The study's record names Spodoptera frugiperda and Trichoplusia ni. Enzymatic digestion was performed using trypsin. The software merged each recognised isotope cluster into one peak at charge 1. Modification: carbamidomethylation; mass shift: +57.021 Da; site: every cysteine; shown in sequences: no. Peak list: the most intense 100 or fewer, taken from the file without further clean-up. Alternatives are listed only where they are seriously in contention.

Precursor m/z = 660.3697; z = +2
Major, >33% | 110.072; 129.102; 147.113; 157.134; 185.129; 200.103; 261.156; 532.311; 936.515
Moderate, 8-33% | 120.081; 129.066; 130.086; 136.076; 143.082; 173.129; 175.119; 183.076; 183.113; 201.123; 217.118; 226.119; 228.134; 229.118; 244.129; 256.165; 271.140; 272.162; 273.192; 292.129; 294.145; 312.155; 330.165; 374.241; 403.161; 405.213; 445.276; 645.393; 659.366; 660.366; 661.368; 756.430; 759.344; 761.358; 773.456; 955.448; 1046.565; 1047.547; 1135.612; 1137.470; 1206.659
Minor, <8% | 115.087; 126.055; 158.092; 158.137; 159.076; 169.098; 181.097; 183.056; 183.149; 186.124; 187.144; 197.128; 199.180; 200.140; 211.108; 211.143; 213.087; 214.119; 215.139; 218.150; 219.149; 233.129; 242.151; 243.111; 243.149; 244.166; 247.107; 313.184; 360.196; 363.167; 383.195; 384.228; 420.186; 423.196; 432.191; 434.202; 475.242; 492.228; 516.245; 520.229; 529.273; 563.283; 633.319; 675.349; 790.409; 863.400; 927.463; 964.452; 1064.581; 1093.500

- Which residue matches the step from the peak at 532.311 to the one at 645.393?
  Gap: 113.082 | Match: leucine or isoleucine (L/I) | Residue mass: 113.084

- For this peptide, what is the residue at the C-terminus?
  Lysine [K].

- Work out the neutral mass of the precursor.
  Neutral mass: 1318.725 Da; formula: (m/z − 1.00728) × 2.

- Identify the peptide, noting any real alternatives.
  IAAQYQISALNK
Estimated probability: 0.99

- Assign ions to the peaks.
  147.113,y1
261.156,y2
374.241,y3
445.276,y4
532.311,y5
645.393,y6
773.456,y7
936.515,y8
1064.581,y9
1135.612,y10
1206.659,y11
185.129,b2
256.165,b3
384.228,b4
675.349,b6
129.102,y1-H2O
130.086,y1-NH3
244.129,y2-NH3
756.430,y7-NH3
1046.565,y9-H2O
1047.547,y9-NH3
529.273,b5-H2O
157.134,a2
660.366,precursor++
115.087,int(AA-CO)
143.082,int(AA)
159.076,int(SA)
173.129,int(IS-CO)
183.113,int(IS-H2O)
200.103,int(AQ)
200.140,int(LN-CO)
201.123,int(IS)
228.134,int(LN)
242.151,int(QI)
271.140,int(AAQ)
272.162,int(ISA)
292.129,int(QY)
363.167,int(AQY)
405.213,int(YQI)
420.186,int(QYQ)
434.202,int(AAQY)
136.076,Y immonium
158.137,a2 iso1

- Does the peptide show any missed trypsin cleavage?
  No site was missed.

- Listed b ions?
  b2, b3, b4 and b6.

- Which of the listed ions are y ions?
  y1, y2, y3, y4, y5, y6, y7, y8, y9, y10 and y11.

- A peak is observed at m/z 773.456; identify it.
  The peak at m/z 773.456 is the ion y7, which here means the last 7 residues (QISALNK), charge 1+.